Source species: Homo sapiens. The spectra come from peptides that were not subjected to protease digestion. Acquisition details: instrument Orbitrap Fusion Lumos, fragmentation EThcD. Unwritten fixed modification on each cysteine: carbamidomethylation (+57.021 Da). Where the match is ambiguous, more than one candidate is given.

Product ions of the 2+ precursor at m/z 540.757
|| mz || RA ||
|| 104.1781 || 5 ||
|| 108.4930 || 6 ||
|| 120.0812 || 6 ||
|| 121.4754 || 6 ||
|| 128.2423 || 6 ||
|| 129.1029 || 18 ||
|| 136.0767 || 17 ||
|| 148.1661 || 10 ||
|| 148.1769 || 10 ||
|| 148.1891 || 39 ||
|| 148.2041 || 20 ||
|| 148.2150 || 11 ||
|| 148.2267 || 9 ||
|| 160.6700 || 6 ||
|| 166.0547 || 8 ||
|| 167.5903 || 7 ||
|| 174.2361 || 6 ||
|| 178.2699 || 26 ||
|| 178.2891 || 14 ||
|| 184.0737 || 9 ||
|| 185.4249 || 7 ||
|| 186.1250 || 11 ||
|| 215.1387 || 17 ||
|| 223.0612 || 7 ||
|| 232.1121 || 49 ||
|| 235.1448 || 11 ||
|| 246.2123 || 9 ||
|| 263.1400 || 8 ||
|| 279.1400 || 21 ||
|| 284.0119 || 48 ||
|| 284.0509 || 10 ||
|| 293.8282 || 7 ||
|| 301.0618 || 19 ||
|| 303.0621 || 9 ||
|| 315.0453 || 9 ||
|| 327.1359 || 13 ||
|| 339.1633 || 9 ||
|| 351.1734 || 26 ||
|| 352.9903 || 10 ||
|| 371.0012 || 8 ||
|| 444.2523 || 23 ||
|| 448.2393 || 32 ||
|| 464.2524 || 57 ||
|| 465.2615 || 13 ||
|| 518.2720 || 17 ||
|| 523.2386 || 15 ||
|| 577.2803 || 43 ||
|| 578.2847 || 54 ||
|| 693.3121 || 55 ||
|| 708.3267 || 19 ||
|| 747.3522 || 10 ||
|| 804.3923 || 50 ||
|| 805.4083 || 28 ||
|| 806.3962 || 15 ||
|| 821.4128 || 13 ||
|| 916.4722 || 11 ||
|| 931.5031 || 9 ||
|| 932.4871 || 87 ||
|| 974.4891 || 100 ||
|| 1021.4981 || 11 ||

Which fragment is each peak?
{"c8": 932.4871, "y4": 464.2524, "z6+H": 693.3121, "z5+H": 578.2847, "c7": 804.3923, "a2": 232.1121, "z5": 577.2803, "z4": 448.2393, "y3": 351.1734, "z2+H": 279.1400, "y6": 708.3267, "z7+H": 806.3962, "y7": 821.4128, "y1": 166.0547}

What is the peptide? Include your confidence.
CVIDEIGKM(+15.99) (99%)

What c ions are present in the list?
c7 and c8.

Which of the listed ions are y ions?
y1, y3, y4, y6 and y7.

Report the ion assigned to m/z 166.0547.
m/z: 166.0547 | Ion: y1 | Description: the last residue (M), charge 1+

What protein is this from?
Cancer-related nucleoside-triphosphatase (NTPCR, Q9BSD7), residues 110 to 118.